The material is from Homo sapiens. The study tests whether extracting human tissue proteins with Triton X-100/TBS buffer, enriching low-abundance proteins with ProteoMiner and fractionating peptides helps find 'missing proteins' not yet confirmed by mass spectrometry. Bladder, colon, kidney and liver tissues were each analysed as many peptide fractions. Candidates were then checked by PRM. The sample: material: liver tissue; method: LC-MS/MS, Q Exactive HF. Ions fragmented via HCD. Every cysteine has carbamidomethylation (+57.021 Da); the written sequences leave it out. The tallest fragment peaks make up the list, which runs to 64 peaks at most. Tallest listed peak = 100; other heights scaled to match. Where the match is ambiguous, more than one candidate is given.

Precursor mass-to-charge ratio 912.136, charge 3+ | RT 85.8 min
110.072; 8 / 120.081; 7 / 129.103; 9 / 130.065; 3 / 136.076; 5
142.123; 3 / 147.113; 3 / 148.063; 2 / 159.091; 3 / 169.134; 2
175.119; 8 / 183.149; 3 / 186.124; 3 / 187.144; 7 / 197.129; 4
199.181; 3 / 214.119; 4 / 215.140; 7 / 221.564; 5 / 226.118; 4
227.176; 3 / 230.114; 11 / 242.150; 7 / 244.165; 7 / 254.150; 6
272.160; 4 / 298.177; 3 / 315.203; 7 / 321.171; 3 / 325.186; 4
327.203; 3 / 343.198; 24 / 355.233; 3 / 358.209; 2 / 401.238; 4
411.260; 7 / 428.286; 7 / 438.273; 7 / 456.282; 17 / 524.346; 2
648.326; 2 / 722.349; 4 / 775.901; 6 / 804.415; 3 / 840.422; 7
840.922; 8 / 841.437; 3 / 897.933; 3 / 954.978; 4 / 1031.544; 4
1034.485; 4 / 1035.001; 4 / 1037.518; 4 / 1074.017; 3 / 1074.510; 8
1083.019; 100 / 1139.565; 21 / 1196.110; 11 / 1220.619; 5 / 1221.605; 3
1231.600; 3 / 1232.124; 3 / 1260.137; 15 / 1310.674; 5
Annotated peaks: immonium F = 120.08, y1 = 175.12, a2 = 187.14, b2-H2O = 197.13, int LL-CO = 199.18, b2 = 215.14, int LL = 227.18, int TGA = 230.11, int GAL = 242.15, a3 = 244.17, b3-H2O = 254.15, b3 = 272.16, a4 = 315.20, b4-H2O = 325.19, b4 = 343.20, int GALL = 355.23, a5 = 428.29, b5-H2O = 438.27, b5 = 456.28, y6 = 648.33, y14++ = 775.90, y8 = 804.42, y15++ = 840.42, y15++ isotope = 840.92, y16++ = 897.93, y10 = 1031.54, y18++ = 1034.49, y19-H2O++ = 1074.02, y19-NH3++ = 1074.51, y19++ = 1083.02, y20++ = 1139.57, y21++ = 1196.11, y22++ = 1231.60, y23++ = 1260.14, y24++ = 1310.67
Proposed peptides:
* ITGALLPCLDESRFENLGVSSLGER selected as M+1 0.90
Modified residues: only the fixed ones | Elemental formula: C117H193N33O40S | Theoretical neutral mass: 2732.3803 Da | Cleavages seen: 14 of 24 | Neutral mass: 2733.386 Da (M+1 peak) | Order not shown by the fragments: C8-L9, S12-E15, N16-L17, G18-V19, S20-E24